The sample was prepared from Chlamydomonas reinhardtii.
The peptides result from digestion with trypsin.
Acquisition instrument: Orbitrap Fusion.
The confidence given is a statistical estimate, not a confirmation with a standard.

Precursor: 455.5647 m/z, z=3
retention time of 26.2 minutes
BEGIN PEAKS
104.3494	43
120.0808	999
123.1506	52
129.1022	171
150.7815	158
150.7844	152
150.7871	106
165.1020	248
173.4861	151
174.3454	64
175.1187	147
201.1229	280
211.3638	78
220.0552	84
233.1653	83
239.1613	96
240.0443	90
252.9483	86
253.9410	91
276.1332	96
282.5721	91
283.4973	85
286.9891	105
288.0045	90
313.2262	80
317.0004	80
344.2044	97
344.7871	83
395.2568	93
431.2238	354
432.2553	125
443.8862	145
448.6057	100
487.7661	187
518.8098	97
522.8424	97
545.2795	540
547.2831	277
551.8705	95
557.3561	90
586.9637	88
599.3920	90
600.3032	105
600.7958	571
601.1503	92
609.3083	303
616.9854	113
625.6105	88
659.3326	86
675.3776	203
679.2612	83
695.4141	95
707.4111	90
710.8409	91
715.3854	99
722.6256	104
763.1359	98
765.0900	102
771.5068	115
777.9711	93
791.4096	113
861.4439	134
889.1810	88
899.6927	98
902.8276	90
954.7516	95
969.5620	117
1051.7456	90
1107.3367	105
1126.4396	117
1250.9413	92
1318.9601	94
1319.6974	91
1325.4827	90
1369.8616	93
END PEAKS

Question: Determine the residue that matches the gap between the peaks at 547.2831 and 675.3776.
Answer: The residue mass of lysine (K) is 128.0950, which matches the gap of 128.0945.

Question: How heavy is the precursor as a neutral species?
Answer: Result 1363.672 Da; calc: (m/z − 1.00728) × 3.

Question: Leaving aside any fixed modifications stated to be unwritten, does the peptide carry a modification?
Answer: No, nothing to report.

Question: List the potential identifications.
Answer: FQDLADKDKER (high)

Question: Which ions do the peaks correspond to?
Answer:
175.12: y1
432.26: y3
547.28: y4
675.38: y5
861.44: y7
431.22: y7++
487.77: y8++
545.28: y9++
609.31: y10++
276.13: b2
600.30: y10-H2O++
600.80: y10-NH3++
120.08: Imm-F

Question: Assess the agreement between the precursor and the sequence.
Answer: -0.7 ppm, based on a calculated m/z of 455.5650.

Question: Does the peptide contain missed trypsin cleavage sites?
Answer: Total missed: 2 (after K7 and K9).

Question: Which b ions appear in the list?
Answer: b2.